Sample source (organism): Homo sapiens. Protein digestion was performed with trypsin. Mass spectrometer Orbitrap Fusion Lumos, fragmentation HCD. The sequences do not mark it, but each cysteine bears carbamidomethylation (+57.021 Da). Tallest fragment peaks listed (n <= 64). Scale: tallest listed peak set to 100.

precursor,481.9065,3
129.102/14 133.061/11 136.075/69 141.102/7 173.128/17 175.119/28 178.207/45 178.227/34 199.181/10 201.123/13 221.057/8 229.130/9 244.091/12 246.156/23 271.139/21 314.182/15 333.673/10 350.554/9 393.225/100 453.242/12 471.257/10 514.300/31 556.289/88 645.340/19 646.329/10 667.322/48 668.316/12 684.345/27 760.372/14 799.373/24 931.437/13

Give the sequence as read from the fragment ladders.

For the precursor at m/z 481.9065 in charge state 3+, the neutral mass is 1442.698 Da.

The y-ion series, read from the C-terminus, with a start of 19.018 (water plus a proton):
y1 175.119: +156.101 = R
y2 246.156: +71.037 = A
y3 393.225: +147.069 = F
y4 556.289: +163.064 = Y
y5 684.345: +128.056 = Q
y6 799.373: +115.028 = D
From the last y ion up to MH+: 644.33 = an unassigned stretch

In the b series, reading runs from the N-terminus and begins at a proton (1.007):
b ion 314.182: +313.175 = an unassigned stretch
b ion 514.300: +200.118 = a gap (could be L/I + S, or T + V, in either order)
b ion 645.340: +131.040 = M
b ion 760.372: +115.032 = D

These steps get as far as [313.175 Da][200.118 Da]MDQYFAR, leaving the gaps open.

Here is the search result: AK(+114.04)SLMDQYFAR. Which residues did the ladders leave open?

313.175 = AK(+114.04) (calculated 313.175)
200.118 = SL (calculated 200.116)
Calculated mass 1442.698 Da; observed 1442.698 Da.

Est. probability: 99%
Identified fragments:
393.23 y3
556.29 y4
136.08 imm Y
667.32 y5-NH3
514.30 b4
175.12 y1
684.35 y5
799.37 y6
246.16 y2
645.34 b5
173.13 internal-SL-CO
314.18 b2
760.37 b6
201.12 internal-SL
244.09 internal-DQ
229.13 y2-NH3